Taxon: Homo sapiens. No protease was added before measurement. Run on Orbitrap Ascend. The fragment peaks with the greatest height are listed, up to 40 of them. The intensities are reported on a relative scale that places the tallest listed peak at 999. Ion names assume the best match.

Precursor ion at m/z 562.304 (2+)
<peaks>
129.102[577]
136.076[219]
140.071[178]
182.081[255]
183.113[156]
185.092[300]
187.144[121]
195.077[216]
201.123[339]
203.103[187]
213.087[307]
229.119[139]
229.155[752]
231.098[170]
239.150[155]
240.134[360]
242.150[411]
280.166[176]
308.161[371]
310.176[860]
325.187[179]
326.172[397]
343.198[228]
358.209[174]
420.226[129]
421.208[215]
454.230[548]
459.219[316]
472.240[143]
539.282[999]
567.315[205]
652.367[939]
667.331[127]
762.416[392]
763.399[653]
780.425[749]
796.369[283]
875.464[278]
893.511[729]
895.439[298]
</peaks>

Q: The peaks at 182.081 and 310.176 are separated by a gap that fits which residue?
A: The gap equals 128.095 and corresponds to lysine (K), which has a residue mass of 128.095.

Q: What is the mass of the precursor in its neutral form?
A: 1122.593 Da; that is (m/z − 1.00728) times 2.

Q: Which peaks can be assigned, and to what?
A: 182.081 (y1) | 310.176 (y2) | 539.282 (y4) | 652.367 (y5) | 780.425 (y6) | 893.511 (y7) | 231.098 (b2) | 472.240 (b4) | 420.226 (y3-H2O) | 421.208 (y3-NH3) | 762.416 (y6-H2O) | 763.399 (y6-NH3) | 213.087 (b2-H2O) | 326.172 (b3-H2O) | 454.230 (b4-H2O) | 567.315 (b5-H2O) | 203.103 (a2) | 242.150 (int(IQ)) | 325.187 (int(TIQ-H2O)) | 343.198 (int(TIQ)) | 358.209 (int(TQK)) | 136.076 (imm. Y)

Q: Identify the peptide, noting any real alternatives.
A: ETIQITQKY
Chance of being right: 99%

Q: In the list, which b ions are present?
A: b2 and b4.